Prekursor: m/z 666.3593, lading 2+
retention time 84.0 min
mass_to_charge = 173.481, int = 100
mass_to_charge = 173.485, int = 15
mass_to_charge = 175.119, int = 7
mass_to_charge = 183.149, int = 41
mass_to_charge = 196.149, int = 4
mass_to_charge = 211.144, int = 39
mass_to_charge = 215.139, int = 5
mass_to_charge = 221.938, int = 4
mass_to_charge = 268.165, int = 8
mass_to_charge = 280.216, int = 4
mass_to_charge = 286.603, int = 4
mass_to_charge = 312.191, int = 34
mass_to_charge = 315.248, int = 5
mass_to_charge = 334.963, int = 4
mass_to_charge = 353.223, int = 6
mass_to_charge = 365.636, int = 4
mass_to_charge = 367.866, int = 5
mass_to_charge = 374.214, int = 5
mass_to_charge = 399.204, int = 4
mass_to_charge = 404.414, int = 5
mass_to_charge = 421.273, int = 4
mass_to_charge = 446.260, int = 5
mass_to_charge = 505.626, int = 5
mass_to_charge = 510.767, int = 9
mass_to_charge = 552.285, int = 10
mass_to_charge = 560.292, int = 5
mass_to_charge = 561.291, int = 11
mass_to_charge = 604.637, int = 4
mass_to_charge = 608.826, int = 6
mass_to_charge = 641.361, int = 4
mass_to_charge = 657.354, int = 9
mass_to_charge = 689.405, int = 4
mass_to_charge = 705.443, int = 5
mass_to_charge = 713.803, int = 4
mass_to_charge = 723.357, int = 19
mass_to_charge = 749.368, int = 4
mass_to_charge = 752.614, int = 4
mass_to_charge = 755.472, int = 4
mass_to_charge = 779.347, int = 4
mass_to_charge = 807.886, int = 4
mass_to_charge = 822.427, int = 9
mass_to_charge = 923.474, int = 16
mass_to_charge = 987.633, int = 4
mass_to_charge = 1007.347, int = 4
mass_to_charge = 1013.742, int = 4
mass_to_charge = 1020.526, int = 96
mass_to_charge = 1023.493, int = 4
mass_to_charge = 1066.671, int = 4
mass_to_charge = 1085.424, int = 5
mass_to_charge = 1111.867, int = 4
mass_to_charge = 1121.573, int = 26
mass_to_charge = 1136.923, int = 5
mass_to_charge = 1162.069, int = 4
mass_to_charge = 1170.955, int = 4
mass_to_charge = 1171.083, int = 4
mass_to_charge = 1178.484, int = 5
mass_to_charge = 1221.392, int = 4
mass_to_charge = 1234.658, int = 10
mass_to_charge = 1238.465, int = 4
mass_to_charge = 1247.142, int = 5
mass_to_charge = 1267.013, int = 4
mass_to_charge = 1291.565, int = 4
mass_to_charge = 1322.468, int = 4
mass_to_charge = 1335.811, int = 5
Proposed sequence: PLTPTVYWAQR, probability 99%
Modifications: none
Chemical formula: C63H94N16O16
Monoisotopic mass: 1330.7034 Da
Precursor mass error: +0.5 ppm
Share of listed intensity explained: 53%
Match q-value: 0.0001
Protein match: Uncharacterized protein (CHLRE_07g341550v5, A8ITQ1)
Precursor neutral mass: 1330.704 Da
Peaks accounted for: 175.119 = y(1); 374.214 = y(3); 560.292 = y(4); 723.357 = y(5); 822.427 = y(6); 923.474 = y(7); 1020.526 = y(8); 510.767 = y(8)^2+; 1121.573 = y(9); 561.291 = y(9)^2+; 1234.658 = y(10); 211.144 = b(2); 312.191 = b(3); 552.285 = y(9)-H2O^2+; 608.826 = y(10)-H2O^2+; 183.149 = a(2); 657.354 = p-H2O^2+; 215.139 = int LT

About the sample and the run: The sample comes from Chlamydomonas reinhardtii. Sample conditions: material: soluble secretome of mating gametes; extract: SDS-PAGE gel slice, tryptic digest. The digest was prepared with trypsin. The measurements used Orbitrap Fusion as the mass spectrometer and HCD for fragmentation.